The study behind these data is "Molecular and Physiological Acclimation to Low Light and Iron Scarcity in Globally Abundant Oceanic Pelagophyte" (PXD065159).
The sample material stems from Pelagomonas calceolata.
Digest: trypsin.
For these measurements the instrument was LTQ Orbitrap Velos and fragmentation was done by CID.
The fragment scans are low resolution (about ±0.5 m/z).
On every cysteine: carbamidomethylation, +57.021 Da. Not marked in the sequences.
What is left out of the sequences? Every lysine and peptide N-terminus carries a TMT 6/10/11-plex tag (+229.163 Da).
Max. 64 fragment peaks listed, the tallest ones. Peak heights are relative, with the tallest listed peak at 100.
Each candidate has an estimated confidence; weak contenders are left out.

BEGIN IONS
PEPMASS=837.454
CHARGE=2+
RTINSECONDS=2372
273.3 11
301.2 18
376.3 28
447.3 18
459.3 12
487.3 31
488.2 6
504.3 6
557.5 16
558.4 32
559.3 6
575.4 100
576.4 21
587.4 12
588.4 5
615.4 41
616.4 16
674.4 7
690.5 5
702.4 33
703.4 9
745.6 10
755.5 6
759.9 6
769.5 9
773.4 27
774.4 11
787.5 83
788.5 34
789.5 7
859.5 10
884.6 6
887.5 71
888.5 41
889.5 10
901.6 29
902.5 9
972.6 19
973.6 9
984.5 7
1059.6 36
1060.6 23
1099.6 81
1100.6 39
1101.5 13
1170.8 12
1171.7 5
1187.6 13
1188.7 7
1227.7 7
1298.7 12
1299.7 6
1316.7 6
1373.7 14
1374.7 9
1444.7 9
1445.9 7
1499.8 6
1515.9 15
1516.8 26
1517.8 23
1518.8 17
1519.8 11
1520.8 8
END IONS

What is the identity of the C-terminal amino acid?
K (lysine).

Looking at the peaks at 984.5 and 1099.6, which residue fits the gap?
The gap is 115.1, which matches aspartate (D), residue mass 115.0.

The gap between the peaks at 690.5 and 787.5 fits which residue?
The match is proline (P): gap 97.0, residue mass 97.1.

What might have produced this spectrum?
AWQSANPDQAK - 99%

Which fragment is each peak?
| m/z | ion |
|---|---|
| 273.3 | a1 |
| 301.2 | b1 |
| 376.3 | y1 |
| 447.3 | y2 |
| 459.3 | a2 |
| 487.3 | b2 |
| 488.2 | b2 isotope |
| 557.5 | y3-H2O |
| 558.4 | y3-NH3 |
| 559.3 | y3-NH3 isotope |
| 575.4 | y3 |
| 576.4 | y3 isotope |
| 587.4 | a3 |
| 615.4 | b3 |
| 616.4 | b3 isotope |
| 674.4 | a4 |
| 690.5 | y4 |
| 702.4 | b4 |
| 703.4 | b4 isotope |
| 755.5 | b5-H2O |
| 769.5 | y5-H2O |
| 773.4 | b5 |
| 774.4 | b5 isotope |
| 787.5 | y5 |
| 788.5 | y5 isotope |
| 859.5 | a6 |
| 884.6 | y6-NH3 |
| 887.5 | b6 |
| 888.5 | b6 isotope |
| 901.6 | y6 |
| 902.5 | y6 isotope |
| 972.6 | y7 |
| 973.6 | y7 isotope |
| 984.5 | b7 |
| 1059.6 | y8 |
| 1060.6 | y8 isotope |
| 1099.6 | b8 |
| 1100.6 | b8 isotope |
| 1187.6 | y9 |
| 1188.7 | y9 isotope |
| 1227.7 | b9 |
| 1298.7 | b10 |
| 1299.7 | b10 isotope |
| 1373.7 | y10 |
| 1374.7 | y10 isotope |

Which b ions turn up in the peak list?
b1, b2, b3, b4, b5, b6, b7, b8, b9 and b10.

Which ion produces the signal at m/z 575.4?
That peak, m/z 575.4, is y3: the last 3 residues (QAK), charge 1+.

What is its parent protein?
transketolase (PCAL00307_LOCUS8523, A0A7S4E6F1), residues 371 to 381 (other genes whose proteins hold it: 1).

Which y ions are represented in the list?
y1, y2, y3, y4, y5, y6, y7, y8, y9 and y10.